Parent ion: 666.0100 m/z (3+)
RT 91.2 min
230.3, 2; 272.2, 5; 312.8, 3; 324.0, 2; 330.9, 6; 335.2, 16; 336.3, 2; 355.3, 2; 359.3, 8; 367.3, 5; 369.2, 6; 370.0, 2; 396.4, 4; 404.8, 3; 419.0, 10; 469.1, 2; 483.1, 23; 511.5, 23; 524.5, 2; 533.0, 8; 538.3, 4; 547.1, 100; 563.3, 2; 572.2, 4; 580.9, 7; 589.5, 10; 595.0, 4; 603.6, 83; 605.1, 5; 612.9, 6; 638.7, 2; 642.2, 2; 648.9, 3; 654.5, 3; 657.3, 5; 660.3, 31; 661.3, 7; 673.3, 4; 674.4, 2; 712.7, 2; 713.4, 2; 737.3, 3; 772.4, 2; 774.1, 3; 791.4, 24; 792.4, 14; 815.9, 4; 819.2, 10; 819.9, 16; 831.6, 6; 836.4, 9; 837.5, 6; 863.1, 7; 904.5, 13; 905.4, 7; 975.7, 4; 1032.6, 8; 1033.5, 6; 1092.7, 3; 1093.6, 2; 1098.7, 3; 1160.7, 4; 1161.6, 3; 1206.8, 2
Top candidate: (+229.16)-HPC(+57.02)LVQGAIMPLDC(+57.02)R (99%)
Mods: a TMT 6/10/11-plex tag on the N-terminus, carbamidomethylation on C3 and carbamidomethylation on C14
Theoretical neutral mass: 1995.0055 Da
Precursor error: +1.3 ppm
Bond coverage: 10 of 14
Protein match: Glycosyl group 1 family protein (PAPYR_8754, A0ABQ8UA14)
Protein's organism: Paratrimastix pyriformis
Stretches of unproven order: P2-L4, L12-D13, C14-R15
Peaks accounted for: 335.2 [y2], 367.3 [b1], 419.0 [b5^2+], 483.1 [b6^2+], 511.5 [b7^2+], 547.1 [b8^2+], 563.3 [y4], 580.9 [y10^2+], 603.6 [b9^2+], 660.3 [y5], 661.3 [y5 isotope], 737.3 [b4], 791.4 [y6], 792.4 [y6 isotope], 831.6 [b13^2+], 836.4 [b5], 837.5 [b5 isotope], 904.5 [y7], 905.4 [y7 isotope], 975.7 [y8], 1032.6 [y9], 1033.5 [y9 isotope], 1092.7 [b8], 1093.6 [b8 isotope], 1160.7 [y10], 1161.6 [y10 isotope]

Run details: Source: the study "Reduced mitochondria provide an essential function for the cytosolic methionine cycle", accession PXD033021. The material is from Paratrimastix pyriformis. The sample: material: cells; tmt channels: differential centrifugation subcellular fractions (LOPIT). The proteins were cleaved with trypsin. Instrument: Orbitrap Fusion (fragmentation by CID). Low-resolution MS/MS; allow 0.5 m/z on fragment masses.